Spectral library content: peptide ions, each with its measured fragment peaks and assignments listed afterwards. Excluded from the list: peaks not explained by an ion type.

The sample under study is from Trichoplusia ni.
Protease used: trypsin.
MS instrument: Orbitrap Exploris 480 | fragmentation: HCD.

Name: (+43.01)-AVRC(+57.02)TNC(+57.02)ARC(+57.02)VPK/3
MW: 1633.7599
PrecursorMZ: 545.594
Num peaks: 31
129.102 30 y1-H2O
130.086 7 y1-NH3
133.043 11 immonium C(cam)
147.113 21 y1
214.118 2 b2
226.155 24 y2-H2O
227.139 5 y2-NH3
244.165 69 y2
370.219 4 b3
453.188 3 b7²⁺
530.250 3 b4
539.918 10 prec-NH3³⁺
553.263 2 y9²⁺
558.246 3 b9-NH3²⁺
558.753 3 b9-NH3²⁺+i
566.758 27 b9²⁺
631.297 7 b5
638.260 9 b10-NH3²⁺
642.341 3 y5-NH3
646.773 100 b10²⁺
687.794 5 b11-NH3²⁺
696.308 84 b11²⁺
702.817 13 y11-NH3²⁺
713.376 3 y6-NH3
730.403 4 y6
745.336 16 b6
752.350 4 y12-NH3²⁺
760.864 3 y12²⁺
890.434 3 y7
905.370 2 b7
1115.483 2 b9-NH3
Match probability: 85%

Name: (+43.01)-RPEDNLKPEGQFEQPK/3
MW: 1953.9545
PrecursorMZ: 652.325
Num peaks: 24
120.081 4 immonium F
129.102 100 y1-H2O
147.112 10 y1
199.107 6 internal PE-CO
200.114 18 b1
226.155 7 y2-H2O
227.103 7 internal PE
244.165 34 y2
284.124 7 internal PEG
355.198 5 y3-NH3
412.182 8 internal PEGQ
530.259 15 y9²⁺
541.238 13 b4
638.255 9 b5-NH3
648.333 9 y5
655.278 31 b5
740.370 32 a6
751.336 9 b6-NH3
768.364 35 b6
833.417 16 y7
879.432 11 b7-NH3
896.458 18 b7
962.455 11 y8
1059.510 61 y9
Match probability: 85%

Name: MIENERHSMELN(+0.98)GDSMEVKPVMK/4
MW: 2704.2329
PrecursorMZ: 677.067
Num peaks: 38
129.102 49 y1-H2O
130.086 22 y1-NH3
147.113 27 y1
169.134 12 internal PV-CO
197.129 12 internal PV
217.137 100 a2
245.132 13 b2
261.091 7 internal ME
278.153 23 y2
328.170 10 internal PVM
351.224 7 y6²⁺
406.738 8 y7-H2O²⁺
456.263 9 y4-H2O
474.273 53 y4
499.231 16 b8²⁺
524.781 12 y9²⁺
602.369 24 y5
610.803 7 y11²⁺
629.271 22 b10²⁺
672.815 7 prec-NH3⁴⁺
701.438 22 y6
724.861 6 y13²⁺
743.327 28 b12²⁺
773.358 5 b6
812.471 6 y7-H2O
820.347 6 b14-H2O²⁺
821.046 10 y21³⁺
829.349 39 b14²⁺
830.482 30 y7
858.740 7 y22³⁺
863.865 18 b15-H2O²⁺
872.866 37 b15²⁺
961.523 6 y8
1002.910 13 b17²⁺
1048.553 11 y9
1052.446 7 b18²⁺
1220.604 10 y11
1335.638 7 y12
Match probability: 98%